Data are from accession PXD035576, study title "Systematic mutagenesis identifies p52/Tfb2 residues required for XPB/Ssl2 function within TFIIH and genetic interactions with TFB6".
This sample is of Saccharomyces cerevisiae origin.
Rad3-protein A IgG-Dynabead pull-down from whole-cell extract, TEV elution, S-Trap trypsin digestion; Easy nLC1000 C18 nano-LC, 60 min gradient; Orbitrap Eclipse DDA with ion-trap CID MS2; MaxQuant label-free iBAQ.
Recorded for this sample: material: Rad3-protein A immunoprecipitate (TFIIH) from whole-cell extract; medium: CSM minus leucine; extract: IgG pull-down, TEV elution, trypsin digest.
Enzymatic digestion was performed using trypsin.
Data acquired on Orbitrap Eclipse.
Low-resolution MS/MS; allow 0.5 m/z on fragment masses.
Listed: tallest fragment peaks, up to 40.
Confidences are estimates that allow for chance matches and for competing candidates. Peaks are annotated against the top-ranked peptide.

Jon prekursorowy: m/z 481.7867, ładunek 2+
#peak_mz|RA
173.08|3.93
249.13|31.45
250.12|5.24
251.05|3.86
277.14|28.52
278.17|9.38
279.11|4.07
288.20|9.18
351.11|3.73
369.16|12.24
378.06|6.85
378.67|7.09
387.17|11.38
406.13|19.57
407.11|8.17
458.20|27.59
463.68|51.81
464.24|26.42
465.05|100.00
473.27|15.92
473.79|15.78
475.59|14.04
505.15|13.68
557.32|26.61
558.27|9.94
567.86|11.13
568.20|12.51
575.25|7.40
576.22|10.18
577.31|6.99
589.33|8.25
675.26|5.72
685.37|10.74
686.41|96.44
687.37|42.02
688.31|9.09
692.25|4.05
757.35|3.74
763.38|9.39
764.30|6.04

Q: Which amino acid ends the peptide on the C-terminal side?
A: That is arginine (R).

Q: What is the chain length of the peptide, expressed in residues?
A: The peptide has 8 residues.

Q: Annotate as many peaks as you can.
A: 249.13 a2+ | 277.14 b2+ | 288.20 y2+ | 369.16 y3-H2O+ | 378.06 a3+ | 387.17 y3+ | 406.13 b3+ | 458.20 y4+ | 505.15 b4+ | 557.32 y5+ | 576.22 b5+ | 675.26 b6+ | 686.41 y6+ | 687.37 y6+ isotope

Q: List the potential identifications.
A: LYEVAVIR
Posterior probability: 0.99